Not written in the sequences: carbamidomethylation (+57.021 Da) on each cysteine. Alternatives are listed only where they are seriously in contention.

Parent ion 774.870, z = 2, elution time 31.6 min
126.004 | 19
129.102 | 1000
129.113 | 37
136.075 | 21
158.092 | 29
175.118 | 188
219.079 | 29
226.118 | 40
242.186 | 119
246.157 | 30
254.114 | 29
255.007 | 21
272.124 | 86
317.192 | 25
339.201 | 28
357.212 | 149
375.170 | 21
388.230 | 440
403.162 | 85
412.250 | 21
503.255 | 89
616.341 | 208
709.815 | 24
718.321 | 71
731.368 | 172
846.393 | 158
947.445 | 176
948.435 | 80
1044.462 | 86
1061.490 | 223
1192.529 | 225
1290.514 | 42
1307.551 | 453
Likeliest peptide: LKDMNTDDLDAAAR (uncertain, 50%); or LKDMNTDDIDAAAR (uncertain, 50%)
Observed mass: 1547.725 Da
Assignments, taking the likeliest candidate:
175.118,y1
246.157,y2
317.192,y3
388.230,y4
503.255,y5
616.341,y6
731.368,y7
846.393,y8
947.445,y9
1061.490,y10
1192.529,y11
1307.551,y12
718.321,y13(2+)
242.186,b2
357.212,b3
158.092,y1-17
1044.462,y10-17
1290.514,y12-17
709.815,y13-17(2+)
339.201,b3-18
375.170,int KDM
129.113,immonium R

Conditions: This one is from Hyphomicrobium sp. MC8b. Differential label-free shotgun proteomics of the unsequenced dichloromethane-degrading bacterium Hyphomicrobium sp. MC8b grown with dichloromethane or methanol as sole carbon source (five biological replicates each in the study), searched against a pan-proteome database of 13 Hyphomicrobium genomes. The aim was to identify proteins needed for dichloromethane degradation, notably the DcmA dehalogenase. Recorded for this sample: strain: MC8b; material: cells; medium: mineral minimal medium; time: exponential phase; genome: PRJEB40967. enzyme=trypsin. Tandem mass spectra were obtained on Q Exactive HF.